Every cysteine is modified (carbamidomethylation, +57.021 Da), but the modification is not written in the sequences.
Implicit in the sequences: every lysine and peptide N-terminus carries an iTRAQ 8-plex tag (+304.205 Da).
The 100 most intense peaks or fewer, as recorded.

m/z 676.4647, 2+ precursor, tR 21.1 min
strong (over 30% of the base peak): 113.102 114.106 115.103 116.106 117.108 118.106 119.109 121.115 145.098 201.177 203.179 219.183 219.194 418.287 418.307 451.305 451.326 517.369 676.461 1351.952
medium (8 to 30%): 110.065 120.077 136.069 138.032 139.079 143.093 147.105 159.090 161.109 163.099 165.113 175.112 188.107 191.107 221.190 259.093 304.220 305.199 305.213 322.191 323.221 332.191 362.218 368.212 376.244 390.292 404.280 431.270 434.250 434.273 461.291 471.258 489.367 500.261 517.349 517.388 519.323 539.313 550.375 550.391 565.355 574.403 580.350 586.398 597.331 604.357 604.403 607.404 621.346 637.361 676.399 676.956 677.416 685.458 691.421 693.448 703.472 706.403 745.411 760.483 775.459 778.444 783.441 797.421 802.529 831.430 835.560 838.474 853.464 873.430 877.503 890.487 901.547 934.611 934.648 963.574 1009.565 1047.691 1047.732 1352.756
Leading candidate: LVSVVVK (99%)
Mods: only the fixed ones
Formula: C49[13C]14H114N14[15N]2O15
Monoisotopic mass: 1350.9060 Da
Error: +6.5 ppm
Matched intensity: 41%
Cleavages seen: 6 of 6
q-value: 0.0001
Measured neutral mass: 1350.915 Da
Order taken from the database: none
Annotation: 113.102: reporter ion; 114.106: reporter ion; 115.103: reporter ion; 116.106: reporter ion; 117.108: reporter ion; 118.106: reporter ion; 119.109: reporter ion; 121.115: reporter ion; 305.213: whole tag; 418.287: y5^2+; 418.307: b1; 451.326: y1; 489.367: a2; 517.369: b2; 550.391: y2; 586.398: b3-H2O; 604.403: b3; 676.461: precursor^2+; 685.458: b4-H2O; 703.472: b4; 802.529: b5; 835.560: y5; 934.611: y6

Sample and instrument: Origin (species): Arachis hypogaea. Conditions of this sample: run type: fraction series; material: shell; extract: high-pH reversed-phase peptide fraction; itraq channels: mixed treatment conditions. Peptides were produced with trypsin as the protease. Instrument for these spectra: TripleTOF 5600.